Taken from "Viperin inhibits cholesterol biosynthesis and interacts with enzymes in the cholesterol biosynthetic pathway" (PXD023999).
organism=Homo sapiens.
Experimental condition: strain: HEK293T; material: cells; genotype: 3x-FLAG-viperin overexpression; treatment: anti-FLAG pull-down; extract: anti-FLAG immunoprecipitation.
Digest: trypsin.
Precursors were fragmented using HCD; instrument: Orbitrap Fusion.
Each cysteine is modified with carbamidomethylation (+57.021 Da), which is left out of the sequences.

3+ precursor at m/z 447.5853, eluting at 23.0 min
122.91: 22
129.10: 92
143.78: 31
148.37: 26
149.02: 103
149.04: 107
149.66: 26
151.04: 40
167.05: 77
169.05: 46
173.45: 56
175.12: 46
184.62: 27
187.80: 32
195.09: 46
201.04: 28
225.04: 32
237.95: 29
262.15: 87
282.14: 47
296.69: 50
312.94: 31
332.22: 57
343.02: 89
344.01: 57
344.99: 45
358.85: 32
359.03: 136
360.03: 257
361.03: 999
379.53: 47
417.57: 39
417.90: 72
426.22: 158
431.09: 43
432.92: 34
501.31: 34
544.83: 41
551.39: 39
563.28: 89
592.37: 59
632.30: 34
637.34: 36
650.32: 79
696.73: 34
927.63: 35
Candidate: KLRGHVSHGHGR
Reliability: probable
Other possibilities: none in contention
PTMs: none | Theoretical neutral mass: 1339.7334 Da | Matched intensity: 16% | Cleavages seen: 5 of 11 | Protein: Large ribosomal subunit protein uL15 (RPL27A, P46776) | Species: Homo sapiens
Marked peaks:
175.12: y(1)
282.14: y(5)++
296.69: b(5)++
426.22: y(4)
563.28: y(5)
592.37: b(5)
632.30: y(6)-H2O
650.32: y(6)